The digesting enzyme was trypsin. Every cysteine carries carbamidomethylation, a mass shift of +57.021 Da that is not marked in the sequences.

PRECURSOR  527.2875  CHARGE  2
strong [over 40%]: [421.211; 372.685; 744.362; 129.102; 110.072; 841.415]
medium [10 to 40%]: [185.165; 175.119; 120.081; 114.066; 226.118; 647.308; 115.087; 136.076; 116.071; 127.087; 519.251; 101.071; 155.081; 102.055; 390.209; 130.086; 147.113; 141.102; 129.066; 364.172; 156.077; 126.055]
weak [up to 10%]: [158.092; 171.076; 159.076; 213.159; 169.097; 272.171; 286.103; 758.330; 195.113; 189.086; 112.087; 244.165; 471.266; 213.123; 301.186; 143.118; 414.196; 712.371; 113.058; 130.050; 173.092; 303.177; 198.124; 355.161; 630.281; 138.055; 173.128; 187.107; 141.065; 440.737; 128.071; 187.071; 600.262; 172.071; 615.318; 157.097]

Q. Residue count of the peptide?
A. The peptide is 9 residues long.

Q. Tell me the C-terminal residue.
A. R = arginine.

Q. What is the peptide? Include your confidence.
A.
- LVPPQESQR (confidence 99%)

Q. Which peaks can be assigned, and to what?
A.
101.071: imm(Q)
102.055: imm(E)
112.087: imm(R-NH3)
158.092: y(1)-NH3
175.119: y(1)
185.165: a(2)
195.113: PP internal
198.124: PQ-CO internal
213.159: b(2)
226.118: PQ internal
303.177: y(2)
355.161: PQE internal
364.172: y(6)-NH3^2+
372.685: y(6)^2+
390.209: y(3)
421.211: y(7)^2+
519.251: y(4)
630.281: y(5)-NH3
647.308: y(5)
744.362: y(6)
841.415: y(7)

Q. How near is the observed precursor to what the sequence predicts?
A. Using the theoretical m/z of 527.2880, one obtains an error of -1.0 ppm.

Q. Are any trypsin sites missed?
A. The peptide contains none.

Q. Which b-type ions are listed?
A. b2.